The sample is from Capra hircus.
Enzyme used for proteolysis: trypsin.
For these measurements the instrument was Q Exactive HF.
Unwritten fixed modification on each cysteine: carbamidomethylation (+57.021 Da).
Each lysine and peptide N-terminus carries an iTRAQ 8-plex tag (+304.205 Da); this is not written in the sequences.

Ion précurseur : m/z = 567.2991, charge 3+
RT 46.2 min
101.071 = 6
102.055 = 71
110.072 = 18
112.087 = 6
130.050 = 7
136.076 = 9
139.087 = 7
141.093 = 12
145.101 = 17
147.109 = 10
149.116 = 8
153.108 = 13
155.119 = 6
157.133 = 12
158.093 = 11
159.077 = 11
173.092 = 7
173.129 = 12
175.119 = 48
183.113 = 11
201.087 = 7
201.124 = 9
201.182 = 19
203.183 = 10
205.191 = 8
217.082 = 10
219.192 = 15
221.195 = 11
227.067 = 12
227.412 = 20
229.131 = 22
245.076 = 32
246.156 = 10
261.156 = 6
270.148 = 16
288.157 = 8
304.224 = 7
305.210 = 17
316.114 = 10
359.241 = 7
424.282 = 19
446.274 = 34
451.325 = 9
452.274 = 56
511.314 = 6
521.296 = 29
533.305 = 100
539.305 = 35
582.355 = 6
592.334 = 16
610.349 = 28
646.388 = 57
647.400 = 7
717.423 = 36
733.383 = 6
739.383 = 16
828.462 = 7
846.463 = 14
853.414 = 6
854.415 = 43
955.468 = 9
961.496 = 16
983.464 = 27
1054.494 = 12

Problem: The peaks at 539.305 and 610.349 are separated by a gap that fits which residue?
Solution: Here the gap is 71.044, a match for alanine (A) with its residue mass of 71.037.

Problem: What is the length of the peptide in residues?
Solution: Length: 13 residues.

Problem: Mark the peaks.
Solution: y1 +R 175.12; y2 +A 246.16; y3 +I 359.24; y4 +S 446.27; y5 +S 533.31; y6 +L 646.39; y7 +A 717.42; y8 +E 846.46; y9 +D 961.50; b1 +F 452.27; b2 +S 539.31; b3 +A 610.35; b4 +E 739.38; b5 +D 854.42; b6 +E 983.46; b7 +A 1054.49; y1-NH3 158.09; y2-NH3 229.13; y8-H2O 828.46; b2-H2O 521.30; b3-H2O 592.33; a1 424.28; a2 511.31; a3 582.36; a6 955.47; int SA 159.08; int AE-CO 173.09; int LS-CO 173.13; int LS-H2O 183.11; int AE 201.09; int LS 201.12; int ED-CO 217.08; int ED-H2O 227.07; int ED 245.08; int LSS 288.16; int AED 316.11; E immonium 102.06; R-NH3 immonium 112.09; tag ion 305.21

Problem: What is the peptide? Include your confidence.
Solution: FSAEDEALSSIAR (confidence 0.99)

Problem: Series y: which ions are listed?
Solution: y1, y2, y3, y4, y5, y6, y7, y8 and y9.

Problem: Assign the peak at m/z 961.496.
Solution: Ion: y9. m/z: 961.496. Corresponds to the last 9 residues (DEALSSIAR), charge 1+.

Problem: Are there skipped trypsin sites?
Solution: No missed sites.

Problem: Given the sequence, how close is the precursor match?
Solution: Theoretical m/z 567.2983; mass error +1.4 ppm.